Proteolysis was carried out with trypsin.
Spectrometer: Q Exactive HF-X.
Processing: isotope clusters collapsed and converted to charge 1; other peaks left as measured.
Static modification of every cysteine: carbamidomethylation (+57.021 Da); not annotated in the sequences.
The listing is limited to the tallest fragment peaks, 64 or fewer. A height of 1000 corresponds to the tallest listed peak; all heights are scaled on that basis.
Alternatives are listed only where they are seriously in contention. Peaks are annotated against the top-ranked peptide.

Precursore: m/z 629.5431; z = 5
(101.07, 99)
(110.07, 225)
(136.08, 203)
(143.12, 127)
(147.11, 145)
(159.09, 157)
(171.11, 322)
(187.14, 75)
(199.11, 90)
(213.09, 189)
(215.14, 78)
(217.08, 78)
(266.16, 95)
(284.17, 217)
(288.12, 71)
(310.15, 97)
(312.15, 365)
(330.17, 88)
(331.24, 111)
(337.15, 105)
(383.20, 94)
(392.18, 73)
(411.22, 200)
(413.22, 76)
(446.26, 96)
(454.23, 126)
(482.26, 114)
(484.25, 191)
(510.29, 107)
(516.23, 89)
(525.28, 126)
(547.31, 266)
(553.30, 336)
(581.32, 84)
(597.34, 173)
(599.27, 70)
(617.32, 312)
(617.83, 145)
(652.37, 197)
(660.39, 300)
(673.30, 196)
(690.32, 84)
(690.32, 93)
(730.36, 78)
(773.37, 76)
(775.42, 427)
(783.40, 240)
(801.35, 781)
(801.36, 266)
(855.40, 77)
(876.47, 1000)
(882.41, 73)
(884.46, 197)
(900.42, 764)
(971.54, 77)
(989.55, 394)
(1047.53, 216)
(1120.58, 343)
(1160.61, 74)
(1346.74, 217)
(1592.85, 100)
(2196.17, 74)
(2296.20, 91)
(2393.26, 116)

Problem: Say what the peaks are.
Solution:
* 147.11 = y1
* 284.17 = y2
* 413.22 = y3
* 484.25 = y4
* 597.34 = y5
* 884.46 = y7
* 1047.53 = y8
* 1160.61 = y9
* 2296.20 = y19
* 2393.26 = y20
* 171.11 = b2
* 454.23 = b5
* 553.30 = b6
* 652.37 = b7
* 266.16 = y2-H2O
* 383.20 = y6-H2O²⁺
* 143.12 = a2
* 312.15 = internal PDV
* 330.17 = internal TLD
* 411.22 = internal PDVV
* 510.29 = internal PDVVV
* 110.07 = immonium H
* 136.08 = immonium Y
* 159.09 = immonium W

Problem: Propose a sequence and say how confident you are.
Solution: VAAPDVVVPTLDTVRHEALLYTWLAEHK (0.99)

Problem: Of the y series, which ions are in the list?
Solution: y1, y2, y3, y4, y5, y7, y8, y9, y19 and y20.